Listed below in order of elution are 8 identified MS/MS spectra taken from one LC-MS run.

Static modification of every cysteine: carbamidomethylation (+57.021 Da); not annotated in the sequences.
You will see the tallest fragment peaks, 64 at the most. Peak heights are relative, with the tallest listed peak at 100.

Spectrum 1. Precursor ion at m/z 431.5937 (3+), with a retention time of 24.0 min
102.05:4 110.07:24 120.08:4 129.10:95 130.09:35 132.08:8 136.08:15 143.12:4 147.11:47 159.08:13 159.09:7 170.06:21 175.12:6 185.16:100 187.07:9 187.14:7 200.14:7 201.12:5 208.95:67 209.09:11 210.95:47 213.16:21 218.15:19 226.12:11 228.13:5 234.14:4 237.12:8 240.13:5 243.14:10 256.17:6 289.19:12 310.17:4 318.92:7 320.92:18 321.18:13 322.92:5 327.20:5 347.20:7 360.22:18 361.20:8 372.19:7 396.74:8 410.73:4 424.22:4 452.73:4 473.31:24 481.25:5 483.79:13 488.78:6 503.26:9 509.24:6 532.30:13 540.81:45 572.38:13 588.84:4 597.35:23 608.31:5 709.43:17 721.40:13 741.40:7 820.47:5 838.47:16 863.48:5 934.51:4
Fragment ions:
E immonium	102.05
H immonium	110.07
y1-H2O	129.10
y1-NH3	130.09
y1	147.11
a2	185.16
y2-H2O	200.14
y2-NH3	201.12
b2	213.16
y2	218.15
int IN	228.13
int NK	243.14
int LAA	256.17
y3	289.19
b3-NH3	310.17
b3	327.20
y4	360.22
b6 2+	361.20
int NKE	372.19
b7 2+	410.73
y5	473.31
y9 2+	483.79
int NKEH	509.24
y10-NH3 2+	532.30
y10 2+	540.81
y6	572.38
y11-NH3 2+	588.84
y11 2+	597.35
y7	709.43
b6	721.40
b7	820.47
y8	838.47
Assignment: VINKEHVLAAAK (99%)
Elemental formula: C58H101N17O16
Monoisotopic mass: 1291.7612 Da
Intensity explained: 64%

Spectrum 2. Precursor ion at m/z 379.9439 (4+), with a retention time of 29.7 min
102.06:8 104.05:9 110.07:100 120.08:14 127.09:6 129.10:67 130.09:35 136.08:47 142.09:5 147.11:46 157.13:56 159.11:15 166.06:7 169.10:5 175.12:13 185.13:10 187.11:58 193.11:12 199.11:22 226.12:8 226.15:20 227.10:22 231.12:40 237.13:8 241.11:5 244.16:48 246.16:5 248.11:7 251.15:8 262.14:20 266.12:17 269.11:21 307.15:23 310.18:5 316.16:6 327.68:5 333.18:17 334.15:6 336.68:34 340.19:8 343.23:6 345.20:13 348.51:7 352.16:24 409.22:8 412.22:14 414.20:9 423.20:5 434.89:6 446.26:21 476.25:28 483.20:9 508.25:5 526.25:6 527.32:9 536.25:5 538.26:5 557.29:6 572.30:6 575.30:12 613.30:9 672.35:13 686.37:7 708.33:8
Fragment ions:
E immonium	102.06
M immonium	104.05
H immonium	110.07
y1-H2O	129.10
y1-NH3	130.09
y1	147.11
a2	187.11
y2	262.14
y6-H2O 2+	327.68
y3	333.18
b3-H2O	334.15
y6 2+	336.68
int PEL	340.19
b3	352.16
b7-H2O 2+	414.20
b7 2+	423.20
y11 3+	434.89
y4	446.26
b4	483.20
int PELAD	526.25
b9 2+	536.25
y5-H2O	557.29
y5	575.30
y6	672.35
Assignment: DVHMPKHPELADK (99%)
Elemental formula: C66H105N19O20S
Monoisotopic mass: 1515.7504 Da
Intensity explained: 48%

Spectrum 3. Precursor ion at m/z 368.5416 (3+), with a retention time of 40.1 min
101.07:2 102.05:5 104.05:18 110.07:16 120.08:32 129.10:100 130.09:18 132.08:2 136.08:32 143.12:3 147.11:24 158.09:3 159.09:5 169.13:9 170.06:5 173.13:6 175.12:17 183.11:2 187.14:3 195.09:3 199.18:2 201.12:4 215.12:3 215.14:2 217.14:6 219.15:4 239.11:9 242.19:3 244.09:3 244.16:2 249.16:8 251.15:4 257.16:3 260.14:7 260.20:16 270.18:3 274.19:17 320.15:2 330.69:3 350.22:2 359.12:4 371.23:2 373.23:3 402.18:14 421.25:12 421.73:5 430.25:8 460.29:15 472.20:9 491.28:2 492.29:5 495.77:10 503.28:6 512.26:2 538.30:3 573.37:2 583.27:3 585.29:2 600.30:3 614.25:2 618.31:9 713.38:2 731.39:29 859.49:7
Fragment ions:
E immonium	102.05
M immonium	104.05
y1-H2O	129.10
y1-NH3	130.09
y1	147.11
a2	217.14
y2-H2O	242.19
y2	260.20
int DNE	359.12
y3-H2O	371.23
b3	373.23
y7-NH3 2+	421.73
y7 2+	430.25
int LDNE	472.20
y8 2+	495.77
y4	503.28
y5-H2O	600.30
y5	618.31
y6-H2O	713.38
y6	731.39
y7	859.49
Assignment: IMKLDNEIK (99%)
Elemental formula: C48H86N12O15S
Monoisotopic mass: 1102.6056 Da
Intensity explained: 50%

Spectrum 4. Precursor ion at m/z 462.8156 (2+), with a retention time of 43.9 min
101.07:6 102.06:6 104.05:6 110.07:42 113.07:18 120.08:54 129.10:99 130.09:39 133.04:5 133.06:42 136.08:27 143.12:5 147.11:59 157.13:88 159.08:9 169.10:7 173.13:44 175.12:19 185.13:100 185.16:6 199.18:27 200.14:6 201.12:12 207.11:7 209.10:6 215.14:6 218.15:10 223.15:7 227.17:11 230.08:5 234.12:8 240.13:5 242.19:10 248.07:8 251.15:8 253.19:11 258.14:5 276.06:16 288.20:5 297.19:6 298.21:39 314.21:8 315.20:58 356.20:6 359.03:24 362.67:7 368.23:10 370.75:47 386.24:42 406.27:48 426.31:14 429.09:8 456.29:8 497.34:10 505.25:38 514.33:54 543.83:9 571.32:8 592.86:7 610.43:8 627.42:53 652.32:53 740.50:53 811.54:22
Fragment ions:
y1-H2O	129.10
y1-NH3	130.09
y1	147.11
a2	157.13
int AP	169.10
b2	185.13
int LL-CO	199.18
y2-H2O	200.14
y2-NH3	201.12
y2	218.15
int LL	227.17
int APA	240.13
int LK	242.19
y3-H2O	297.19
b3	298.21
y6 2+	314.21
y3	315.20
y4-H2O	368.23
y7 2+	370.75
y4	386.24
y8 2+	406.27
int ALLK	426.31
y5	514.33
b6	610.43
y6	627.42
y7	740.50
y8	811.54
Assignment: LALLKAPAK (99%)
Elemental formula: C44H81N11O10
Monoisotopic mass: 923.6168 Da
Intensity explained: 63%

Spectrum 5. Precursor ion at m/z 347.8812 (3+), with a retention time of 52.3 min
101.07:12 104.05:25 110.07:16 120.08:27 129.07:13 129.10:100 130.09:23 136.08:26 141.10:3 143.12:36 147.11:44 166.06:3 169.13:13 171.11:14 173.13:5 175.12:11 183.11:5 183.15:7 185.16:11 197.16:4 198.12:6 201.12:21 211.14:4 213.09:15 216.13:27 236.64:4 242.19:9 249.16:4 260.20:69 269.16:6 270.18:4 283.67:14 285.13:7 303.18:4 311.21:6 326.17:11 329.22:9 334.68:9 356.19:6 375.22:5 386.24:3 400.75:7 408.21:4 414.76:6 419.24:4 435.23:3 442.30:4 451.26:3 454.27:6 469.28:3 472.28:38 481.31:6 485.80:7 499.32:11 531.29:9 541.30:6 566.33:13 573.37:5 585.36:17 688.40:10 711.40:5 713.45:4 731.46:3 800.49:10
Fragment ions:
a2	101.07
b2	129.07
y1-H2O	129.10
y1-NH3	130.09
y1	147.11
y4 2+	236.64
y2-H2O	242.19
y2	260.20
int LSK-H2O	311.21
int LPD	326.17
int LSK	329.22
y3	375.22
int GLSK	386.24
y7 2+	400.75
int LSKL	442.30
y4-H2O	454.27
y4	472.28
y9 2+	485.80
y5	585.36
y6	713.45
y7	800.49
Assignment: AGLSKLPDLK (99%)
Elemental formula: C47H84N12O14
Monoisotopic mass: 1040.6230 Da
Intensity explained: 48%

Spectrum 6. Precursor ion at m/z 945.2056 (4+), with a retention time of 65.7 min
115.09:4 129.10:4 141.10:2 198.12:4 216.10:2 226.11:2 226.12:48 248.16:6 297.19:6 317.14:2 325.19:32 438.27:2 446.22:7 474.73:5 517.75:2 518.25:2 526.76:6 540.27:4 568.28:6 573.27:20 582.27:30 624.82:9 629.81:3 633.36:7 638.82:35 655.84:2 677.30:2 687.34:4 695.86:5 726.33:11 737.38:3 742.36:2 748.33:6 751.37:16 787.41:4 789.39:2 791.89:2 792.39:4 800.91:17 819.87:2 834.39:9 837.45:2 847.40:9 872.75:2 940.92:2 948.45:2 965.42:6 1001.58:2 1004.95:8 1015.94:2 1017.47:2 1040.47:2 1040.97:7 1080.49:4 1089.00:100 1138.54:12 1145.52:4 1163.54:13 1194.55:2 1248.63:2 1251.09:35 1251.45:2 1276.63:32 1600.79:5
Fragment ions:
y1-H2O	129.10
int PQ-CO	198.12
int SQ	216.10
int PQ	226.12
y2	248.16
int TSQ	317.14
int PQV	325.19
int LPQV	438.27
b9 2+	474.73
y4	540.27
b11-H2O 2+	573.27
b11 2+	582.27
b12-H2O 2+	629.81
b12 2+	638.82
b6	677.30
b13 2+	687.34
y20 3+	726.33
b14-H2O 2+	742.36
b7	748.33
b14 2+	751.37
b15-H2O 2+	791.89
b15-NH3 2+	792.39
b15 2+	800.91
y23 3+	834.39
b8	847.40
y16 2+	940.92
b9	948.45
y18 2+	1004.95
b10-H2O	1017.47
y19 2+	1040.47
y19 2+ isotope	1040.97
y20-NH3 2+	1080.49
y20 2+	1089.00
y21 2+	1138.54
b11-H2O	1145.52
b11	1163.54
a12	1248.63
y23 2+	1251.09
b12	1276.63
Assignment: SDVTHHAVTSQLPQVPAGAGSRPIGEQEEEEYETK with an M+1 precursor (90%)
Elemental formula: C160H250N46O60
Monoisotopic mass: 3775.7925 Da
Intensity explained: 85%

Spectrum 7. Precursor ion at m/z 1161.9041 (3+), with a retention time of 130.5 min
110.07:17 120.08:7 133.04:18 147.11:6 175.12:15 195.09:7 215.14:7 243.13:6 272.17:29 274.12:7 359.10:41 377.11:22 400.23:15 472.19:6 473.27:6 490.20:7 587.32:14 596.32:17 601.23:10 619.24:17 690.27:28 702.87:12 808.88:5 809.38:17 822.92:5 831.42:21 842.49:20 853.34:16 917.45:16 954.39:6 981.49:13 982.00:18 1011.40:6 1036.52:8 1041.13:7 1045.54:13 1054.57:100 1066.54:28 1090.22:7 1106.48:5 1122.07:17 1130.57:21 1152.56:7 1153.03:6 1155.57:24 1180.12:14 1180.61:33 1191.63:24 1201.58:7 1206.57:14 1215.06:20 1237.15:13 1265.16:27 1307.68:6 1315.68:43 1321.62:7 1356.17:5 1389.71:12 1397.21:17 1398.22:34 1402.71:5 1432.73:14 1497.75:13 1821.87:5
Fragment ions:
H immonium	110.07
C(cam) immonium	133.04
y1	175.12
int LE-CO	215.14
int LE	243.13
y2	272.17
int CL	274.12
b3-H2O	359.10
b3	377.11
y3	400.23
b4-H2O	472.19
b4	490.20
y10-H2O 2+	587.32
y10 2+	596.32
b5-H2O	601.23
b5	619.24
b6	690.27
y12 2+	702.87
y14-NH3 2+	822.92
y14 2+	831.42
y7	842.49
b7	853.34
y16 2+	917.45
b8	954.39
y17 2+	981.49
y17 2+ isotope	982.00
b9	1011.40
y9	1054.57
y19 2+	1066.54
b10-H2O	1106.48
y20-NH3 2+	1122.07
y20 2+	1130.57
prec-H2O 3+	1155.57
y21 2+	1180.12
y21 2+ isotope	1180.61
y10	1191.63
b22 2+	1215.06
y23 2+	1265.16
y24 2+	1315.68
y25 2+	1397.21
y26 2+	1432.73
b17	1821.87
Assignment: ESCLEAYTGIVQGLKGDQENVHPDVMLVQPR with an M+1 precursor (90%)
Elemental formula: C149H240N42O50S2
Monoisotopic mass: 3481.6970 Da
Intensity explained: 79%

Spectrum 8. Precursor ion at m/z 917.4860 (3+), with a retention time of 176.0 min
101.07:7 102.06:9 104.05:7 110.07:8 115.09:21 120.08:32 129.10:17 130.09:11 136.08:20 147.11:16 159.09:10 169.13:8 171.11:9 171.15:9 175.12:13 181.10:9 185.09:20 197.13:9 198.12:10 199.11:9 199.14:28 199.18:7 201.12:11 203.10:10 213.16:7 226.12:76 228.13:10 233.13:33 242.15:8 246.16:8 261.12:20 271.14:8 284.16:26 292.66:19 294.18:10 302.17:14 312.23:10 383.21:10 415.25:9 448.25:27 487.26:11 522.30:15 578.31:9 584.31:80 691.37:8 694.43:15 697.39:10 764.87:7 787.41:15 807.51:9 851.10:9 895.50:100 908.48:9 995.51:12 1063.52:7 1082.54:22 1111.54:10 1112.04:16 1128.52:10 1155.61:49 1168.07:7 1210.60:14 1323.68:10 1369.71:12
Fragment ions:
Q immonium	101.07
E immonium	102.06
F immonium	120.08
Y immonium	136.08
W immonium	159.09
int PV-CO	169.13
int PT-CO	171.11
a2	171.15
y1	175.12
int PT-H2O	181.10
int PV	197.13
int PQ-CO	198.12
int PT	199.11
b2	199.14
int VL	213.16
int PQ	226.12
int LN	228.13
int PY-CO	233.13
int PY	261.12
y6 2+	292.66
b3	312.23
int PVW	383.21
y9 2+	448.25
y5	487.26
y11 2+	578.31
y6	584.31
b6	694.43
y7	697.39
b7	807.51
y23 3+	851.10
y9	895.50
y11	1155.61
y22-H2O 2+	1210.60
b12	1369.71
Assignment: VVLPVWLNFDGEPQPYPTLPPGTGR with an M+1 precursor (90%)
Elemental formula: C130H193N31O35
Monoisotopic mass: 2748.4275 Da
Intensity explained: 66%

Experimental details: Organism(s): Homo sapiens. Sample details: method: strong cation exchange fractionation; extract: strong cation exchange peptide fraction; fraction: SCX fraction X. Protease: trypsin. Fragmentation technique: HCD.